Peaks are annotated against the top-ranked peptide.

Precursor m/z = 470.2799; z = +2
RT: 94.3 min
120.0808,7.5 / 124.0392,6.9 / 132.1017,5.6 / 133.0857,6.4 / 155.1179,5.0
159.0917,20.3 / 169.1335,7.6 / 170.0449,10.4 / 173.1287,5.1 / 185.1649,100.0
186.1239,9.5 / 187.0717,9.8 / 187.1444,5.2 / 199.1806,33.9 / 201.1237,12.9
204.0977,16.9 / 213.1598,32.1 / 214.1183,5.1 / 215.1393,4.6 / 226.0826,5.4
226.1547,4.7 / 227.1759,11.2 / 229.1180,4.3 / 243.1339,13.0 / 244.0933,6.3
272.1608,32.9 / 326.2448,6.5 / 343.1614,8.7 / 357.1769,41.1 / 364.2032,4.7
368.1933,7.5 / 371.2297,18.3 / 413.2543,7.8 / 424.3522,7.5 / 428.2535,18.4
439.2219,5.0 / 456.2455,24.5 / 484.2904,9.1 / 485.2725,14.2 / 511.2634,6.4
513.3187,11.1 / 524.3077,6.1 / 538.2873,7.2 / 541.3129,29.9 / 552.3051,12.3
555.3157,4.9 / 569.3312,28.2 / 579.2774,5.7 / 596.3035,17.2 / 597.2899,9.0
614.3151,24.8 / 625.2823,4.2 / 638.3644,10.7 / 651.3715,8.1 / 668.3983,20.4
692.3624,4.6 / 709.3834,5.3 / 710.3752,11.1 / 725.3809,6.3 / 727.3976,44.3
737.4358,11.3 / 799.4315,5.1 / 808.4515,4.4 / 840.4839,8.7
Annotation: y1 (132.10), y4 (371.23), y5 (485.27), y7 (727.40), y8 (840.48), b2 (213.16), b5 (569.33), b8 (808.45), y7-18 (709.38), y7-17 (710.38), b5-17 (552.31), a2 (185.16), EIN internal (357.18)
Peptide: VLEINPAAL
Probability: 0.80
Other possibilities: VLIENPAAL (0.10); VLLDNLPGV (0.05)
Further peaks fit a co-eluting peptide: LLWAGPVNA (2+), giving y2 (204.10), b2 (227.18), b3 (413.25), b4 (484.29), b5 (541.31), b6 (638.36), b7 (737.44)

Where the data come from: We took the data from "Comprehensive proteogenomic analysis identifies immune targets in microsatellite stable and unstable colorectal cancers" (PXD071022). Sample: Homo sapiens. Recorded for this sample: material: primary tumor tissue (colon); clinical group: colorectal adenocarcinoma; extract: HLA class I peptides (W6/32 immunoprecipitation). The peptides under study were measured in the absence of a protease digestion step. Note that the instrument was Orbitrap Ascend.